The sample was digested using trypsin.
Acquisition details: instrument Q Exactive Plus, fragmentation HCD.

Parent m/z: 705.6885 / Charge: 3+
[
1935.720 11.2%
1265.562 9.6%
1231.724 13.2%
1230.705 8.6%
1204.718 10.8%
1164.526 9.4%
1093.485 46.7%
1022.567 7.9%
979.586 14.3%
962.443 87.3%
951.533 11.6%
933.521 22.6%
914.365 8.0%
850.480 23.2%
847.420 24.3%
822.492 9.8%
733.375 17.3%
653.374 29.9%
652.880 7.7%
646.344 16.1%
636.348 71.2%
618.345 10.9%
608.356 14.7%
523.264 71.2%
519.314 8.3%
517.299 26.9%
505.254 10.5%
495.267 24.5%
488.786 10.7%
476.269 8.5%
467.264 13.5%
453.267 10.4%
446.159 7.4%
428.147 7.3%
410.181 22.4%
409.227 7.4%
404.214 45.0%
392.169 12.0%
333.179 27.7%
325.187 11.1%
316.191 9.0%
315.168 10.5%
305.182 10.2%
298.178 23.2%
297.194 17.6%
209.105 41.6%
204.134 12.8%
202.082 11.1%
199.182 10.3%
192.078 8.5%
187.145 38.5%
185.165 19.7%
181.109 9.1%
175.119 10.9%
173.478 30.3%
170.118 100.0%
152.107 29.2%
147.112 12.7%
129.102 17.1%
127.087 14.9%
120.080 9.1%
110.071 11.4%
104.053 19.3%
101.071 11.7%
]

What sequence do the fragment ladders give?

The 3+ precursor ion, m/z 705.6885, has neutral mass 2114.044 Da.

Stepping through the y ions from the C-terminus, beginning from water plus a proton (19.018):
y1 147.112: +128.094 = K
y(n) 333.179: +186.067 = a gap that could be W, or A + D, or E + G
y(n) 404.214: +71.035 = A
y(n) 517.299: +113.085 = L/I
y(n) 646.344: +129.045 = E
y(n) 733.375: +87.031 = S
y(n) 847.420: +114.045 = N
y(n) 962.443: +115.023 = D
y(n) 1093.485: +131.042 = M
y(n) 1164.526: +71.041 = A
y(n) 1265.562: +101.036 = T
Delta mass, final y ion to intact peptide (MH+): 849.49 = a gap (residues unknown)

We read the b series from the N-terminus, starting from a proton (1.007):
b2 209.105: +208.098 = a gap that could be A + H
b4 410.181: +201.076 = a gap that could be N + S
b5 523.264: +113.083 = L/I
b6 636.348: +113.084 = L/I
b(n) 850.480: +214.132 = a gap that could be L/I + T
b(n) 951.533: +101.053 = T
b(n) 1022.567: +71.034 = A

Combined: [208.098][201.076]LL[214.132]TAMDNSELA[186.067]K. These steps give only the mass of each gap. I and L are not distinguished.

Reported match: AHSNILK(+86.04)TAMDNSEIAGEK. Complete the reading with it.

AH accounts for the 208.098 gap (calc. 208.096).
SN accounts for the 201.076 gap (calc. 201.075).
K(+86.04) accounts for the 214.132 gap (calc. 214.132).
GE accounts for the 186.067 gap (calc. 186.064).
The whole peptide comes to 2114.031 Da, against 2114.044 measured.

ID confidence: fairly high
Ion assignments: Imm-M at 104.053 | Imm-H at 110.071 | y1-H2O at 129.102 | y1 at 147.112 | a2 at 181.109 | internal SN at 202.082 | b2 at 209.105 | y3-H2O at 315.168 | y3 at 333.179 | b4-H2O at 392.169 | y4 at 404.214 | b4 at 410.181 | b8-H2O++ at 467.264 | b8++ at 476.269 | a5 at 495.267 | b5-H2O at 505.254 | y5 at 517.299 | b5 at 523.264 | a6 at 608.356 | b6-H2O at 618.345 | b6 at 636.348 | y6 at 646.344 | y7 at 733.375 | y8 at 847.420 | b7 at 850.480 | b8-H2O at 933.521 | b8 at 951.533 | y9 at 962.443 | b9 at 1022.567 | y10 at 1093.485 | y11 at 1164.526 | y12 at 1265.562